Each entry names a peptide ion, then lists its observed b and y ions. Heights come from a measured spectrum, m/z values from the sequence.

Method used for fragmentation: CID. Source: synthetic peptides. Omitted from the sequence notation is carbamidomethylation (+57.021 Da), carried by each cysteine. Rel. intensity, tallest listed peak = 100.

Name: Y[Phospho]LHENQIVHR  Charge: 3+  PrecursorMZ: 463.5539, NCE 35
156.59   3 = y2^2
175.12   13 = y1
206.13   2 = y3^2
247.59   1 = b3^2
262.67   4 = y4^2
312.18   15 = y2
326.70   1 = y5^2
357.12   100 = b2
369.14   5 = b5^2
383.72   7 = y6^2
411.25   73 = y3
433.17   39 = b6^2
448.24   25 = y7^2
489.71   7 = b7^2
494.18   4 = b3
516.77   8 = y8^2
524.33   17 = y4
539.24   3 = b8^2
573.31   3 = y9^2
607.77   9 = b9^2
623.22   3 = b4
737.27   4 = b5
865.32   20 = b6
978.41   4 = b7

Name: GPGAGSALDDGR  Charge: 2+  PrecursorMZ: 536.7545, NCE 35
155.08   3 = b2
175.12   7 = y1
212.10   8 = b3
232.14   54 = y2
283.14   34 = b4
323.66   2 = y6^2
340.16   15 = b5
347.17   41 = y3
367.18   3 = y7^2
395.69   4 = y8^2
427.19   12 = b6
431.21   4 = y9^2
459.72   10 = y10^2
462.19   53 = y4
498.23   45 = b7
508.24   56 = y11^2
575.28   43 = y5
611.31   18 = b8
646.32   52 = y6
726.34   31 = b9
733.35   41 = y7
790.37   100 = y8
841.37   28 = b10
861.41   19 = y9
918.43   19 = y10

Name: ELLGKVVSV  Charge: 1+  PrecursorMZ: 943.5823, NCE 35
356.22   5 = b3
413.24   4 = b4
531.35   3 = y5
541.33   21 = b5
588.37   11 = y6
640.40   75 = b6
701.46   10 = y7
739.47   100 = b7
814.54   3 = y8
826.50   42 = b8

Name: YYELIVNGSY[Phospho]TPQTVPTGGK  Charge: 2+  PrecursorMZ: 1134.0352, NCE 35
362.20   2 = y4
456.18   2 = b3
459.26   100 = y5
558.32   5 = y6
569.26   7 = b4
659.37   4 = y7
682.34   9 = b5
743.83   2 = y14^2
781.41   10 = b6
793.37   2 = y15^2
849.91   3 = y16^2
884.48   50 = y9
895.46   6 = b7
906.45   6 = y17^2
952.48   5 = b8
970.97   6 = y18^2
985.53   33 = y10
1039.51   3 = b9
1052.50   5 = y19^2
1228.56   8 = y11
1282.54   7 = b10
1315.59   4 = y12
1372.61   17 = y13
1383.59   20 = b11
1486.66   23 = y14
1585.73   17 = y15
1608.70   5 = b13
1698.81   3 = y16
1709.75   4 = b14
1808.81   62 = b15

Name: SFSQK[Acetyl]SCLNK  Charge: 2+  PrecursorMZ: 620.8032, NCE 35
235.11   10 = b2
261.16   16 = y2
322.14   4 = b3
374.24   11 = y3
450.20   5 = b4
460.24   8 = y7^2
503.75   100 = y8^2
534.27   19 = y4
577.29   3 = y9^2
707.34   8 = b6
791.41   33 = y6
867.37   6 = b7
919.47   11 = y7
980.45   14 = b8
1006.50   42 = y8
1094.49   15 = b9

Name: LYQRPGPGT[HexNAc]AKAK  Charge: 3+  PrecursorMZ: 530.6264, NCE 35
277.15   10 = b2
281.16   2 = b4^2
405.21   2 = b3
406.72   1 = b7^2
515.28   7 = y9^2
561.31   4 = b4
593.33   10 = y10^2
657.36   100 = y11^2
722.38   1 = b12^2
738.89   13 = y12^2

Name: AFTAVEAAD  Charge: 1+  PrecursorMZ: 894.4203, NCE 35
490.27   8 = b5
504.23   1 = y5
619.31   11 = b6
676.31   2 = y7
690.35   40 = b7
761.38   100 = b8

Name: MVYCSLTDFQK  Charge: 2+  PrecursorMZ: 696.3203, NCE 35
231.12   11 = b2
275.17   2 = y2
394.18   10 = b3
422.24   11 = y3
499.73   2 = y8^2
537.27   24 = y4
554.21   9 = b4
581.27   100 = y9^2
630.80   4 = y10^2
638.31   31 = y5
641.24   8 = b5
751.40   13 = y6
754.33   11 = b6
838.43   44 = y7
855.37   8 = b7
970.40   10 = b8
998.46   32 = y8
1117.47   7 = b9
1161.52   70 = y9
1245.53   13 = b10
1260.59   4 = y10